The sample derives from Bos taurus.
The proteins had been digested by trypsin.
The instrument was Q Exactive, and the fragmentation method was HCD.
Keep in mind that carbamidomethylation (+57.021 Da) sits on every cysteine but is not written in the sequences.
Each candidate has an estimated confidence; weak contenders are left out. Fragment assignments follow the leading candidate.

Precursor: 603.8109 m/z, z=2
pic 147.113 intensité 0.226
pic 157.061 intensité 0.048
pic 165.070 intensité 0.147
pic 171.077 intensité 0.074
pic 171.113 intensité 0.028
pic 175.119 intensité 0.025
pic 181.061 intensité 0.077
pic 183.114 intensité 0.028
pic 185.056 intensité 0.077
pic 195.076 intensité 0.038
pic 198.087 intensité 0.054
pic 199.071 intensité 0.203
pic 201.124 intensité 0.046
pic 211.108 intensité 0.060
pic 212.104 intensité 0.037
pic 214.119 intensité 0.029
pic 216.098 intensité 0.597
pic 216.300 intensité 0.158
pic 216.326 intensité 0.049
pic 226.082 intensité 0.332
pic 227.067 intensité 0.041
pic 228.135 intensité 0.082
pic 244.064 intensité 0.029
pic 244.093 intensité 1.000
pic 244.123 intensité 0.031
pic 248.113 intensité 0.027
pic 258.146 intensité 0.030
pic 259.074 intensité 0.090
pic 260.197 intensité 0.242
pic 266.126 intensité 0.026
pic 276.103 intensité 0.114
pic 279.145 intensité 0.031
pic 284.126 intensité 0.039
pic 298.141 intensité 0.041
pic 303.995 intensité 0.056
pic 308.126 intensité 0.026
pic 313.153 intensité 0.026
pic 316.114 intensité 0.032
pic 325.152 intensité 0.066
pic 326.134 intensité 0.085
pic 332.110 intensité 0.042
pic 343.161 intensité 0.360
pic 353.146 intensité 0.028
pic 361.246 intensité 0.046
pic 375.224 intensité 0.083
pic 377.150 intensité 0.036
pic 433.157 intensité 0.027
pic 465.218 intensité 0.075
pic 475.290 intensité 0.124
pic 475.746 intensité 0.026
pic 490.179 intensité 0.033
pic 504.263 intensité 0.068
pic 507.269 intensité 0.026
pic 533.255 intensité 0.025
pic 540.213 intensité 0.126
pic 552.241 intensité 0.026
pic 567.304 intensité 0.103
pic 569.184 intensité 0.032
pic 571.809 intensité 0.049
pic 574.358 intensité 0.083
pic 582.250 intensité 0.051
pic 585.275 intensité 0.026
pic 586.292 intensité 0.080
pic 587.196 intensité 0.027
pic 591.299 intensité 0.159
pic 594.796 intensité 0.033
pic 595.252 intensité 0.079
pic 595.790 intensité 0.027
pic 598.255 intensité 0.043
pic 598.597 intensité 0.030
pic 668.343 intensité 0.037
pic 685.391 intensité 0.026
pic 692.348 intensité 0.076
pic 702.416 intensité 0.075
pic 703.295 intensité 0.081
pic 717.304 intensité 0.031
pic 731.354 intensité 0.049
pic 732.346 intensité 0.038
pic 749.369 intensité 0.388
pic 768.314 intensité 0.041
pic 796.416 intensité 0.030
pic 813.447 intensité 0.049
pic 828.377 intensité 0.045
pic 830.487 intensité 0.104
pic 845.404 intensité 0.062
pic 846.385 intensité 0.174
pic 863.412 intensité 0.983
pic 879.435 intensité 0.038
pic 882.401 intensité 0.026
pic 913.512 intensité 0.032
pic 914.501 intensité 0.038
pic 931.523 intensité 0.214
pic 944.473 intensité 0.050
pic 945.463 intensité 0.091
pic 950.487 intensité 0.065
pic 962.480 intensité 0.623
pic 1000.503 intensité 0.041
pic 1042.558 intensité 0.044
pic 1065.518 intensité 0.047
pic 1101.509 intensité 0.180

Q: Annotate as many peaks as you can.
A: 147.11 -> y1 | 260.20 -> y2 | 361.25 -> y3 | 475.29 -> y4 | 574.36 -> y5 | 702.42 -> y6 | 830.49 -> y7 | 931.52 -> y8 | 276.10 -> b2 | 377.15 -> b3 | 732.35 -> b6 | 846.39 -> b7 | 685.39 -> y6-NH3 | 813.45 -> y7-NH3 | 913.51 -> y8-H2O | 914.50 -> y8-NH3 | 1042.56 -> y9-NH3 | 212.10 -> b2-CH4SO | 259.07 -> b2-NH3 | 313.15 -> b3-CH4SO | 668.34 -> b6-CH4SO | 828.38 -> b7-H2O

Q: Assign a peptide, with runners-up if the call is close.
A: M(ox)QTQQVNTLK (0.99)

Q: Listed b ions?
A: b2, b3, b6 and b7.

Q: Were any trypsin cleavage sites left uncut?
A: None.

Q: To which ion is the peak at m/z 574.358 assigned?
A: m/z: 574.358 | Ion: y5 | Description: the last 5 residues (VNTLK), charge 1+

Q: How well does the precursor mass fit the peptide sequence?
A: The computed m/z is 603.8110; the error is therefore -0.1 ppm.